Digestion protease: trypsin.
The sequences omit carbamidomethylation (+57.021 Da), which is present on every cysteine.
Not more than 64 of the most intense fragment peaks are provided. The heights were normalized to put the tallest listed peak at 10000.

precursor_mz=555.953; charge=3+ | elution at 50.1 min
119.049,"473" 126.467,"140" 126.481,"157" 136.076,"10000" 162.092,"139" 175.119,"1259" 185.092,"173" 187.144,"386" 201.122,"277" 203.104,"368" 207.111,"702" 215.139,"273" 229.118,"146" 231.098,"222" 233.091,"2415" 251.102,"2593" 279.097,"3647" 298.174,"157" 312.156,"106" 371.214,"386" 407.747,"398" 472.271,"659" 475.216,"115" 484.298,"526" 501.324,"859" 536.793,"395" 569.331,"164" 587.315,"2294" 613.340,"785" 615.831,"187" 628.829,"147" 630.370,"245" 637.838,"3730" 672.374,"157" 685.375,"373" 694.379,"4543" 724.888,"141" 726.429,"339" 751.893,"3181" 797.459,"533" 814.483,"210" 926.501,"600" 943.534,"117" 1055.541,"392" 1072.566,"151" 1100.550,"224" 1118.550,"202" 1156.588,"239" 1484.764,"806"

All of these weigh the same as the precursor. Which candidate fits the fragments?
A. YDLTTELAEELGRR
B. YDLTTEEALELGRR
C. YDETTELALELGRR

B, namely YDLTTEEALELGRR. Matched fragment ions of the b and y series: 12 for A, 14 for B and 8 for C.

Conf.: 99%
Ions assigned: 175.119 [y1] | 501.324 [y4] | 630.370 [y5] | 814.483 [y7] | 407.747 [y7++] | 943.534 [y8] | 472.271 [y8++] | 1072.566 [y9] | 536.793 [y9++] | 587.315 [y10++] | 637.838 [y11++] | 694.379 [y12++] | 751.893 [y13++] | 279.097 [b2] | 371.214 [y3-NH3] | 484.298 [y4-NH3] | 613.340 [y5-NH3] | 726.429 [y6-NH3] | 797.459 [y7-NH3] | 926.501 [y8-NH3] | 1055.541 [y9-NH3] | 1156.588 [y10-NH3] | 628.829 [y11-H2O++] | 685.375 [y12-H2O++] | 1484.764 [y13-H2O] | 475.216 [b4-H2O] | 251.102 [a2] | 185.092 [internal TT-H2O] | 187.144 [internal LT-CO] | 201.122 [internal DL-CO] | 203.104 [internal TT] | 215.139 [internal LT] | 229.118 [internal DL] | 231.098 [internal TE] | 136.076 [imm Y]